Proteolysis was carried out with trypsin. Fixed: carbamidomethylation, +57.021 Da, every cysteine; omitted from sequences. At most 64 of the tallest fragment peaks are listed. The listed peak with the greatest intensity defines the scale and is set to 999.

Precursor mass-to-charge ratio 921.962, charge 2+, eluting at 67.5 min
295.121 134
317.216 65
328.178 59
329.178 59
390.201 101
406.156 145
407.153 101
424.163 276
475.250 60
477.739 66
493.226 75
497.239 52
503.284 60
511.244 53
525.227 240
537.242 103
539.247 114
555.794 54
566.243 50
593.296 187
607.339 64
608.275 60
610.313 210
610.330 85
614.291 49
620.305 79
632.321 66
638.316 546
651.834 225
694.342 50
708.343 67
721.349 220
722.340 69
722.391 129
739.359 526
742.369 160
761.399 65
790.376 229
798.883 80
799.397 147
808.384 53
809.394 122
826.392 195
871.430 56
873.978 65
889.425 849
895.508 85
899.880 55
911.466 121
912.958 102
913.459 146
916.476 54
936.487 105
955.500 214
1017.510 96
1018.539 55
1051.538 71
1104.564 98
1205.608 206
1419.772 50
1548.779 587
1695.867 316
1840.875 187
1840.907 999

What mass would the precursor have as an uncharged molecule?
Result 1841.909 Da; calc: (m/z − 1.00728) × 2.

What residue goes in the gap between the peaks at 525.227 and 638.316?
For a gap of 113.089, the match is leucine or isoleucine (L/I), with residue mass 113.084.

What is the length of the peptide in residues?
Residues: 16.

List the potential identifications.
VFYDLTSKPPGTIEFE
ID confidence: 0.99
Not ruled out: none found

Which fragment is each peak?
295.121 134 y2
317.216 65 none
328.178 59 none
329.178 59 none
390.201 101 internal-IEF
406.156 145 y3-H2O
407.153 101 none
424.163 276 y3
475.250 60 none
477.739 66 b8++
493.226 75 internal-YDLT
497.239 52 a4
503.284 60 none
511.244 53 none
525.227 240 b4
537.242 103 y4
539.247 114 internal-FYDL
555.794 54 none
566.243 50 none
593.296 187 none
607.339 64 none
608.275 60 none
610.313 210 none
610.330 85 none
614.291 49 none
620.305 79 b5-H2O
632.321 66 none
638.316 546 b5
651.834 225 none
694.342 50 none
708.343 67 y13-H2O++
721.349 220 b6-H2O
722.340 69 none
722.391 129 none
739.359 526 b6
742.369 160 none
761.399 65 none
790.376 229 y14-NH3++
798.883 80 y14++
799.397 147 none
808.384 53 b7-H2O
809.394 122 none
826.392 195 b7
871.430 56 y8-H2O
873.978 65 none
889.425 849 y8
895.508 85 none
899.880 55 none
911.466 121 none
912.958 102 precursor-H2O++
913.459 146 precursor-NH3++
916.476 54 none
936.487 105 b8-H2O
955.500 214 none
1017.510 96 y9
1018.539 55 none
1051.538 71 b9
1104.564 98 y10
1205.608 206 b11
1419.772 50 none
1548.779 587 b14
1695.867 316 b15
1840.875 187 none
1840.907 999 none